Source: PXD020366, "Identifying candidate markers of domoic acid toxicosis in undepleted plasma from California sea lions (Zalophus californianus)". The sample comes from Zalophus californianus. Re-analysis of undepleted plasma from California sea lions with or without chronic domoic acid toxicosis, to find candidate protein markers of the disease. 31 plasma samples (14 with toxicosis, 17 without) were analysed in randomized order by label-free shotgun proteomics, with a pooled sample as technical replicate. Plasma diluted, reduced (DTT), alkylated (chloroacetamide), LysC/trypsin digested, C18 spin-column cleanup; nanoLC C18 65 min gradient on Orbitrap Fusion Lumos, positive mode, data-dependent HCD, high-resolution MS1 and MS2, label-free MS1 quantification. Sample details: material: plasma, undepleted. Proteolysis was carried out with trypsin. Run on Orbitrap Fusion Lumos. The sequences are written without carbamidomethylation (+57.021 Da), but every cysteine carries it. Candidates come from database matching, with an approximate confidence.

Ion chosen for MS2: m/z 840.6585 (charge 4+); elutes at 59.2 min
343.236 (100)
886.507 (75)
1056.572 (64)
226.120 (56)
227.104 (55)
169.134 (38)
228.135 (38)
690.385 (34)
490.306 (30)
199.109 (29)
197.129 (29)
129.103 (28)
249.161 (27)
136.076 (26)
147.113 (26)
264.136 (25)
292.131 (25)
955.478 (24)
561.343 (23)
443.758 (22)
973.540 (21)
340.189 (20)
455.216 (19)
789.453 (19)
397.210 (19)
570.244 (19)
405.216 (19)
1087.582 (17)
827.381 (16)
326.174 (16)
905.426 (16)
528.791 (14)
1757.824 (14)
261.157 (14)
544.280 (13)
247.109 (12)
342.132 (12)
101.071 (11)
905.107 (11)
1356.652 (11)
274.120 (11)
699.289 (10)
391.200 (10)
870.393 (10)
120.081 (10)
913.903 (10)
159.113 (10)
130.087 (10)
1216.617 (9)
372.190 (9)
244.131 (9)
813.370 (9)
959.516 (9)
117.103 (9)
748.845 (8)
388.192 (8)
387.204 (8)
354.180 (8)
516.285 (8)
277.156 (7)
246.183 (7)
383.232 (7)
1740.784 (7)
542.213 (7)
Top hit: GSVQYLPELDDEKKPEDAEENSPVEAFPVK
Match confidence: confident, 99%
Elemental formula: C148H227N35O54; Theoretical neutral mass: 3358.6093 Da; Mass error: -1.3 ppm; Share of listed intensity explained: 78%; Backbone bonds with an ion: 15 of 29; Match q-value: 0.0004; Protein match: Fetuin-B (FETUB, A0A6J2CI66); Protein positions: 300-329; Species: Zalophus californianus; Neutral mass: 3358.605 Da
Matched peaks:
imm Q 101.07
imm F 120.08
y1-18 129.10
y1-17 130.09
imm Y 136.08
y1 147.11
internal PV-28 169.13
internal PV 197.13
internal PE-28 199.11
b3-18 226.12
internal PE 227.10
internal VQ 228.14
b3 244.13
y2 246.18
internal YL-28 249.16
internal QY-28 264.14
internal YL 277.16
internal QY 292.13
internal PVE 326.17
internal LPE 340.19
internal PED 342.13
y3 343.24
b4-18 354.18
b4 372.19
internal VQY 391.20
internal PVEA 397.21
internal QYL 405.22
y8^2 443.76
internal PELD 455.22
y4 490.31
internal PEDAE 542.21
internal PVEAF 544.28
y5 561.34
internal PELDD 570.24
y6 690.39
internal PELDDE 699.29
y7 789.45
y8 886.51
y9 973.54
y10 1087.58
y11 1216.62
y24^2 1356.65
y16 1757.82